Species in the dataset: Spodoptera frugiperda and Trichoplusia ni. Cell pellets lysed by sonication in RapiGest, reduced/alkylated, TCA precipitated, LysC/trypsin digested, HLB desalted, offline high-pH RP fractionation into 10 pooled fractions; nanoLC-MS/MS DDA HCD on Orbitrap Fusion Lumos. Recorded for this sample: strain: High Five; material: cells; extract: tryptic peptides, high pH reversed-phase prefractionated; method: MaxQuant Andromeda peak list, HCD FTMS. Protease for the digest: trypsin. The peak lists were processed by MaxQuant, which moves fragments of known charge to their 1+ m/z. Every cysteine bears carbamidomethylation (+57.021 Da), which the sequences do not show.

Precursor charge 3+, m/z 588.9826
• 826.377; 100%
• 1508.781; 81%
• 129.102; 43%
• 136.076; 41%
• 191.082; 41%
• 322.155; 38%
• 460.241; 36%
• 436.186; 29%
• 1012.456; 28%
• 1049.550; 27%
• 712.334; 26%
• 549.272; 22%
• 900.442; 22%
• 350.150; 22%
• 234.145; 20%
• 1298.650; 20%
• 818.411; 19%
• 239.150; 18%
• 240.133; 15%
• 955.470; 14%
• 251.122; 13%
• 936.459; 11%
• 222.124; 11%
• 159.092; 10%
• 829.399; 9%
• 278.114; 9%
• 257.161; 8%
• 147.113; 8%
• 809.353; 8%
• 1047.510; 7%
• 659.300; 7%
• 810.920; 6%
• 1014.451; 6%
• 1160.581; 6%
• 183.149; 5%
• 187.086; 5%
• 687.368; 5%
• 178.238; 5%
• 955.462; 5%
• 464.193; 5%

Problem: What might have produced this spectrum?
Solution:
1) KQPLTELHMNIPESK	99%

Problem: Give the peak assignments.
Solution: 147.113: y1, 234.145: y2, 460.241: y4, 687.368: y6, 818.411: y7, 955.470: y8, 1298.650: y11, 1508.781: y13, 257.161: b2, 129.102: y1-H2O, 239.150: b2-H2O, 240.133: b2-NH3

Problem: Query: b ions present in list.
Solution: b2.